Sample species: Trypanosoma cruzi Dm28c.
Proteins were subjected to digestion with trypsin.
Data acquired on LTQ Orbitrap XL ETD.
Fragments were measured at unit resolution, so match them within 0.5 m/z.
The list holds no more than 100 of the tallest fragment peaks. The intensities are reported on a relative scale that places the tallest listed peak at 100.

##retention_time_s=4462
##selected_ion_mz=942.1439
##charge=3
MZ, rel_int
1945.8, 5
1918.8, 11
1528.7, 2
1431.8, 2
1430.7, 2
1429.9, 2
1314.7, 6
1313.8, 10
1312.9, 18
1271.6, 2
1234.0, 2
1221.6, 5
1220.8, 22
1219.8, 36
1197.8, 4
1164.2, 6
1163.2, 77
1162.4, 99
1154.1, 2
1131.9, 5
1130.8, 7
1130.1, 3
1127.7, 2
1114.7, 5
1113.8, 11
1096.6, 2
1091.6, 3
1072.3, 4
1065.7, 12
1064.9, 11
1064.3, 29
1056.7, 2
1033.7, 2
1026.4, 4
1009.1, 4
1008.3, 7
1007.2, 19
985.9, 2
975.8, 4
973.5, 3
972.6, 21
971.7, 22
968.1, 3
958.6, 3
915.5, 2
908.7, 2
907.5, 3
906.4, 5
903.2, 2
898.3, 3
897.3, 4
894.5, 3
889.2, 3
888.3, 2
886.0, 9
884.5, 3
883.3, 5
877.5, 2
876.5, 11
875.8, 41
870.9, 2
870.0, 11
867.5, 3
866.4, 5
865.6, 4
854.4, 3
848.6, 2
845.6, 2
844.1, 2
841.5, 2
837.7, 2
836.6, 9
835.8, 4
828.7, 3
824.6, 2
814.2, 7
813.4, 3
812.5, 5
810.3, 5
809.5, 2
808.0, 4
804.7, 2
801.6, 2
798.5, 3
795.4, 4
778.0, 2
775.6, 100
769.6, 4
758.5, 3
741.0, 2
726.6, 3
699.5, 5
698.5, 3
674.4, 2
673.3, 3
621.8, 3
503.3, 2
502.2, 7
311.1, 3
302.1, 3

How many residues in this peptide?
The peptide has 27 residues.

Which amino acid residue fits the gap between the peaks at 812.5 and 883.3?
Peak-to-peak difference 70.8; matches alanine (A), residue mass 71.0.

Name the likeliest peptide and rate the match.
#1 SIWDPVNAGDVAAVGEITALTALEHM(ox)K, probability 99%

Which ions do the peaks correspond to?
y23^3+ (775.6); y23^2+ (1162.4); y25^3+ (875.8); y24^2+ (1219.8); y21^2+ (1064.3); y19^2+ (971.7); y20^2+ (1007.2); y25^2+ (1312.9); y17-18^2+ (876.5); y22^2+ (1113.8); b4 (502.2); b7 (812.5); b8 (883.3); b8-17 (866.4); b7-17 (795.4); y5 (673.3); b8 iso1 (884.5); b7 iso1 (813.4); y8 (958.6); y14 (1528.7); b4 iso1 (503.3); y7 (845.6); y13 (1429.9); y13 iso1 (1430.7)

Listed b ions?
b4, b7 and b8.

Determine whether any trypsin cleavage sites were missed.
The peptide contains none.